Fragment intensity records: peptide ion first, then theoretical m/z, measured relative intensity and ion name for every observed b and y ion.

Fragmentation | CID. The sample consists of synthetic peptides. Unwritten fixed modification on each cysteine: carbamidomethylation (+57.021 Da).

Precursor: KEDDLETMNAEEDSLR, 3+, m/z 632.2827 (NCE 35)
187.09 <1> (b3^2)
258.14 <9> (b2)
288.20 <8> (y2)
301.15 <4> (b5^2)
310.16 <5> (y5^2)
365.67 <5> (b6^2)
373.17 <6> (b3)
374.68 <8> (y6^2)
375.24 <17> (y3)
410.20 <11> (y7^2)
416.19 <8> (b7^2)
467.22 <38> (y8^2)
481.71 <5> (b8^2)
488.20 <8> (b4)
490.26 <34> (y4)
532.74 <25> (y9^2)
538.73 <34> (b9^2)
574.25 <100> (b10^2)
583.26 <28> (y10^2)
601.28 <39> (b5)
619.30 <93> (y5)
638.77 <4> (b11^2)
647.78 <5> (y11^2)
703.29 <35> (b12^2)
704.32 <19> (y12^2)
730.33 <39> (b6)
748.35 <76> (y6)
760.81 <14> (b13^2)
761.84 <16> (y13^2)
804.32 <22> (b14^2)
819.35 <48> (y14^2)
819.38 <48> (y7)
831.37 <28> (b7)
860.86 <14> (b15^2)
883.87 <22> (y15^2)
933.43 <29> (y8)
962.41 <22> (b8)
1064.47 <6> (y9)
1076.46 <9> (b9)
1147.49 <5> (b10)
1165.52 <3> (y10)
1276.54 <2> (b11)
1407.64 <1> (y12)

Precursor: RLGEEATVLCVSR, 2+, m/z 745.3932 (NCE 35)
262.15 <16> (y2)
270.19 <14> (b2)
327.21 <19> (b3)
361.22 <16> (y3)
367.20 <9> (y6^2)
379.20 <5> (b7^2)
428.73 <20> (b8^2)
453.25 <7> (y8^2)
456.26 <45> (b4)
485.27 <40> (b9^2)
521.25 <34> (y4)
565.29 <15> (b10^2)
582.29 <19> (y10^2)
585.30 <70> (b5)
614.82 <51> (b11^2)
634.33 <29> (y5)
656.34 <52> (b6)
658.34 <19> (b12^2)
667.34 <26> (y12^2)
733.40 <63> (y6)
757.38 <11> (b7)
834.45 <25> (y7)
856.45 <62> (b8)
905.49 <100> (y8)
969.54 <88> (b9)
1034.53 <95> (y9)
1129.57 <56> (b10)
1163.57 <2> (y10)
1220.59 <23> (y11)
1228.64 <22> (b11)
1315.67 <75> (b12)
1333.68 <52> (y12)

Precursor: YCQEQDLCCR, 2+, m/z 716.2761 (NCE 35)
324.10 <39> (b2)
335.15 <33> (y2)
362.15 <1> (y5^2)
426.18 <1> (y6^2)
452.16 <14> (b3)
490.70 <1> (y7^2)
495.18 <90> (y3)
554.73 <8> (y8^2)
581.20 <30> (b4)
608.26 <70> (y4)
634.74 <41> (y9^2)
709.26 <7> (b5)
723.29 <52> (y5)
824.29 <30> (b6)
851.35 <58> (y6)
937.37 <28> (b7)
980.39 <69> (y7)
1097.40 <21> (b8)
1108.45 <100> (y8)
1257.43 <9> (b9)
1268.48 <1> (y9)

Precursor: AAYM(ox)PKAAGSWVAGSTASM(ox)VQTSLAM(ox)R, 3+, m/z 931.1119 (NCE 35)
297.16 <1> (y5^2)
322.15 <15> (y2)
339.67 <3> (b6^2)
375.19 <1> (b7^2)
393.19 <43> (y3)
410.70 <6> (b8^2)
411.71 <1> (y7^2)
439.22 <1> (b9^2)
453.18 <9> (b4)
461.24 <3> (y8^2)
506.28 <41> (y4)
534.76 <6> (y9^2)
550.23 <5> (b5)
575.77 <8> (b11^2)
578.28 <3> (y10^2)
593.31 <68> (y5)
625.31 <16> (b12^2)
660.82 <13> (b13^2)
664.32 <8> (y12^2)
678.33 <9> (b6)
689.33 <29> (b14^2)
694.36 <74> (y6)
707.84 <11> (y13^2)
732.85 <12> (b15^2)
736.35 <22> (y14^2)
749.37 <7> (b7)
771.87 <18> (y15^2)
783.37 <18> (b16^2)
818.89 <18> (b17^2)
820.40 <16> (b8)
821.40 <5> (y16^2)
822.41 <100> (y7)
862.41 <26> (b18^2)
877.42 <24> (b9)
914.44 <40> (y17^2)
957.96 <7> (y18^2)
964.46 <9> (b10)
986.47 <26> (y19^2)
1057.50 <2> (y21^2)
1068.52 <32> (y9)
1121.55 <4> (y22^2)
1150.54 <8> (b11)
1155.55 <79> (y10)
1170.08 <5> (y23^2)
1200.07 <85> (b24^2)
1226.59 <49> (y11)
1243.60 <2> (y24^2)
1249.60 <23> (b12)
1309.11 <40> (b26^2)
1320.64 <19> (b13)
1327.63 <8> (y12)
1360.65 <4> (y26^2)
1377.66 <6> (b14)
1414.67 <6> (y13)
1464.69 <6> (b15)
1471.69 <4> (y14)
1542.73 <6> (y15)
1565.74 <3> (b16)
1636.78 <1> (b17)
1723.81 <1> (b18)
1870.85 <2> (b19)

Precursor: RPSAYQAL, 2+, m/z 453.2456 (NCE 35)
132.10 <3> (y1)
203.14 <12> (y2)
254.16 <3> (b2)
288.15 <1> (b5^2)
331.20 <2> (y3)
341.19 <1> (b3)
352.18 <15> (b6^2)
387.70 <100> (b7^2)
412.23 <3> (b4)
494.26 <2> (y4)
565.30 <1> (y5)
575.29 <6> (b5)
652.33 <1> (y6)
703.35 <33> (b6)
749.38 <1> (y7)
774.39 <31> (b7)